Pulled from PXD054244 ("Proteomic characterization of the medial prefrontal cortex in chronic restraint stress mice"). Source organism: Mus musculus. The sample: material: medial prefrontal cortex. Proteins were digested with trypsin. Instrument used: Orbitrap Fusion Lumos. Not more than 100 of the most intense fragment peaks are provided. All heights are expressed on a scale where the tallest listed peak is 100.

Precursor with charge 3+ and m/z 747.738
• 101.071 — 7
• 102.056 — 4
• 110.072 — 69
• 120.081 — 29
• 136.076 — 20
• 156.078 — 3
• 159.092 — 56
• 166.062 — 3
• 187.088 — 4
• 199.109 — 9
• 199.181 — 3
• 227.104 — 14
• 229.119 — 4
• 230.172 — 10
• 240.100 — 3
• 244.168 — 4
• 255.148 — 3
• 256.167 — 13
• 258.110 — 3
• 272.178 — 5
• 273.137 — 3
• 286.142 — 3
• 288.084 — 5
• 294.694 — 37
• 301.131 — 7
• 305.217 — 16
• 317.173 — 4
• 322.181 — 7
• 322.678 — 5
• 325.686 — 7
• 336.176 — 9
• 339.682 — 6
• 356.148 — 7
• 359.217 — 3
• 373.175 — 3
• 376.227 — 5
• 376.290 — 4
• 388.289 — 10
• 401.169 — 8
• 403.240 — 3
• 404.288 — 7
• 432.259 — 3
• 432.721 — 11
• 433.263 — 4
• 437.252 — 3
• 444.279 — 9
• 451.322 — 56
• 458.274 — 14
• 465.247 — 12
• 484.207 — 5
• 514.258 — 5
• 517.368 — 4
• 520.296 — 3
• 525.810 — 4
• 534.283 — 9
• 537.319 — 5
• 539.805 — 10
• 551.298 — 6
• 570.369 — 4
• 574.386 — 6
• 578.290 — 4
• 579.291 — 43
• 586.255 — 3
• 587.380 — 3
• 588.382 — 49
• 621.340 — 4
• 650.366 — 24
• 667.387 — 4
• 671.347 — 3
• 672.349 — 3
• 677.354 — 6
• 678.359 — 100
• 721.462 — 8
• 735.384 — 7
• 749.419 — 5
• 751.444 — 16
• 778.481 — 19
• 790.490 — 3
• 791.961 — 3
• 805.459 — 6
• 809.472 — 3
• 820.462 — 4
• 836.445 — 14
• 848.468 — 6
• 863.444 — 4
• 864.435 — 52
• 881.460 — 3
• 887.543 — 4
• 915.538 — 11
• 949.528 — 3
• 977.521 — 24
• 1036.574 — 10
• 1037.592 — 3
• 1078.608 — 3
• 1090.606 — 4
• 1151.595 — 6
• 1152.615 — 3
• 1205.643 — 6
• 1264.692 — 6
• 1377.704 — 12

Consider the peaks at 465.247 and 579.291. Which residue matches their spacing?
Taking the difference yields 114.044, in agreement with asparagine (N), residue mass 114.043.

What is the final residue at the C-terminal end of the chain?
Lysine (K)

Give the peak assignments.
y1+ at 451.32, y2+ at 588.38, y2++ at 294.69, y3+ at 751.44, y3++ at 376.23, y6+ at 1036.57, y7+ at 1151.60, y8+ at 1264.69, b1+ at 465.25, b2+ at 579.29, b3+ at 678.36, b4+ at 864.44, b5+ at 977.52, b6+ at 1090.61, b7+ at 1205.64, y2-H2O+ at 570.37, a1+ at 437.25, a2+ at 551.30, a3+ at 650.37, a4+ at 836.45, a5+ at 949.53, int LD at 229.12, int YH-CO at 273.14, int LDG at 286.14, int DGD at 288.08, int YH at 301.13, int LDGD at 401.17, imm. H at 110.07, imm. Y at 136.08, imm. W at 159.09, cleaved tag at 305.22

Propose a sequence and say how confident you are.
(+304.21)-C(+57.02)NVWILDGDLYHK(+304.21), 99%

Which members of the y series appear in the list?
y1, y2, y3, y6, y7 and y8.

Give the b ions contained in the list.
b1, b2, b3, b4, b5, b6 and b7.

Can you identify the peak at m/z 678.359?
m/z 678.359 is b3+: the first 3 residues (CNV), charge 1+.

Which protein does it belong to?
Cytoplasmic dynein 1 light intermediate chain 1 (Dync1li1, Q8R1Q8), residues 117 to 129; the same sequence is also encoded elsewhere (other genes: 1).